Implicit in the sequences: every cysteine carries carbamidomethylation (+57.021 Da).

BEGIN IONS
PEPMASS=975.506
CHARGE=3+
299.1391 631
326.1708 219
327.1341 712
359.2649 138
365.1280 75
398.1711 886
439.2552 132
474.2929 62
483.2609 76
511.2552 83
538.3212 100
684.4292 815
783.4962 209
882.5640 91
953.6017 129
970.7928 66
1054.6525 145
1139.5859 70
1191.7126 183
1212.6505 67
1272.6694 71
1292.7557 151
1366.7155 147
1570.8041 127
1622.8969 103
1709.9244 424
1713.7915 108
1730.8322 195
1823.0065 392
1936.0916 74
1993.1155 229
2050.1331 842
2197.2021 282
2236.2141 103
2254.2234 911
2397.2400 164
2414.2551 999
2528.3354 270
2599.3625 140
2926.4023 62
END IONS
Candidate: YYALCGFGGILSCGLTHTAVVPLDLVK
Est. probability: 99%
PTMs: only the fixed ones | Formula: C134H210N32O37S2 | Calculated mass: 2923.4976 Da | Share of listed intensity explained: 88% | Cleavages seen: 20 of 26 | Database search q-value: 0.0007 | Precursor neutral mass: 2923.496 Da | Order not fixed by the main ion series: C13-L15, P22-L23, L25-K27
Peak assignments: 299.1391 a2, 326.1708 int. PLD, 327.1341 b2, 359.2649 y3, 365.1280 int. CGF, 398.1711 b3, 439.2552 int. PLDL, 474.2929 y4, 483.2609 a4, 511.2552 b4, 538.3212 int. PLDLV, 684.4292 y6, 783.4962 y7, 882.5640 y8, 953.6017 y9, 1054.6525 y10, 1191.7126 y11, 1292.7557 y12, 1622.8969 y15, 1709.9244 y16, 1823.0065 y17, 1936.0916 y18, 1993.1155 y19, 2050.1331 y20, 2197.2021 y21, 2236.2141 y22-H2O, 2254.2234 y22, 2397.2400 y23-NH3, 2414.2551 y23

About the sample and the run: The sample is from Nematostella vectensis. Protein cleavage by trypsin. Acquired on Q Exactive. Processing: isotope clusters collapsed and converted to charge 1; other peaks left as measured.